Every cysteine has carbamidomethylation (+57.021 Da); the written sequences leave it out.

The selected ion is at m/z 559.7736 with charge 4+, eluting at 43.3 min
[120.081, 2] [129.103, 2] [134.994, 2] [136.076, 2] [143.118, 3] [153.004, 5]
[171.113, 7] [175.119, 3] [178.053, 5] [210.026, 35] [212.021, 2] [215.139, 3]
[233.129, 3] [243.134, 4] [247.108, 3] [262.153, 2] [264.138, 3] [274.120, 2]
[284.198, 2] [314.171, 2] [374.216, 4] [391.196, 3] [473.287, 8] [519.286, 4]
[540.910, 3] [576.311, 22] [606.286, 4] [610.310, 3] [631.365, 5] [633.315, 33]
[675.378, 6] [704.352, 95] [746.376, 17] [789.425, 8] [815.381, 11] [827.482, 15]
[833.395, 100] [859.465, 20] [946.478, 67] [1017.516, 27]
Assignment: QYIQDASGHQTFANVGKESR
Match probability: 90%
Competing matches: n/a
Modifications: none; Formula: C95H146N30O33; Calculated monoisotopic mass: 2235.0669 Da; Mass error: -0.7 ppm; Cleavages seen: 7 of 19; From protein: Uncharacterized protein (CHLRE_03g206750v5, A0A2K3DYY4); Organism: Chlamydomonas reinhardtii; Precursor neutral mass: 2235.065 Da
Matched peaks: 576.311 y5+, 789.425 y7+, 675.378 y6+, 519.286 y4+, 606.286 b11-H2O++, 610.310 y11-NH3++, 391.196 y3+, 264.138 a2+, 175.119 y1+, 262.153 y2+, 274.120 b2-H2O+, 120.081 immonium F, 136.076 immonium Y

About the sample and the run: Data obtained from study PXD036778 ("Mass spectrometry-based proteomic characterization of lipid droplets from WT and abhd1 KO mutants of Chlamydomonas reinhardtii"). This one is from Chlamydomonas reinhardtii. Conditions of this sample: material: isolated lipid droplets; treatment: nitrogen starvation; genotype: wild type. The peptides result from digestion with trypsin. Acquired on Q Exactive HF.